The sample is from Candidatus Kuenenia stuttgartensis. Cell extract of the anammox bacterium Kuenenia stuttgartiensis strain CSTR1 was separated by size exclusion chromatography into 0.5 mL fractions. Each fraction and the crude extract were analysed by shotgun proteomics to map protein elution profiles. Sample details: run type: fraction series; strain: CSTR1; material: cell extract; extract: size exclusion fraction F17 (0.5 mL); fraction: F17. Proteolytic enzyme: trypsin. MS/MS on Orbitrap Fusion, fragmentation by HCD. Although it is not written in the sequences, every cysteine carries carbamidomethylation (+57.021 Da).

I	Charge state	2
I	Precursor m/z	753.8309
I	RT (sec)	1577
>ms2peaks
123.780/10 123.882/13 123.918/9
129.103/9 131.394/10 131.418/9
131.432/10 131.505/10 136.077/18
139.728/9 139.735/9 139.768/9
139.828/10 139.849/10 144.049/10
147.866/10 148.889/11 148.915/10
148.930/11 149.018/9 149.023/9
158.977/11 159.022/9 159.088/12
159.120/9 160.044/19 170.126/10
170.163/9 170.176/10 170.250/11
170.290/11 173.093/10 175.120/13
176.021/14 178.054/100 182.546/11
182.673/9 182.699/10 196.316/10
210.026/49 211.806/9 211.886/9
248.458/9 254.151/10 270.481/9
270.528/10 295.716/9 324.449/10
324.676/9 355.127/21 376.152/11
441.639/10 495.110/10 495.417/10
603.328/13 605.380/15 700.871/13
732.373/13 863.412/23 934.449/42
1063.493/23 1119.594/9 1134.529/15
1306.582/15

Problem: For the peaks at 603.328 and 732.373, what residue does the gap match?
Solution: Observed difference: 129.045. Matching residue: glutamate (E). Residue mass: 129.043.

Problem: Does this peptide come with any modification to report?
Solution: No, none.

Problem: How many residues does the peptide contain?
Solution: 13 residues.

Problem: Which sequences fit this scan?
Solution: {"EAGDAEAMELWER": 0.99}

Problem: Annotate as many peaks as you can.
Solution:
| m/z | ion |
|---|---|
| 173.093 | a2 |
| 175.120 | y1 |
| 355.127 | b4-H2O |
| 603.328 | y4 |
| 732.373 | y5 |
| 863.412 | y6 |
| 934.449 | y7 |
| 1063.493 | y8 |
| 1134.529 | y9 |
| 1306.582 | y11 |

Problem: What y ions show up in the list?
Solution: y1, y4, y5, y6, y7, y8, y9 and y11.

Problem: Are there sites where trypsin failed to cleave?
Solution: Missed cleavages: none.

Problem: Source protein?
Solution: Arginine--tRNA ligase (argS, Q1Q3W3, Kuenenia stuttgartiensis), residues 219 to 231.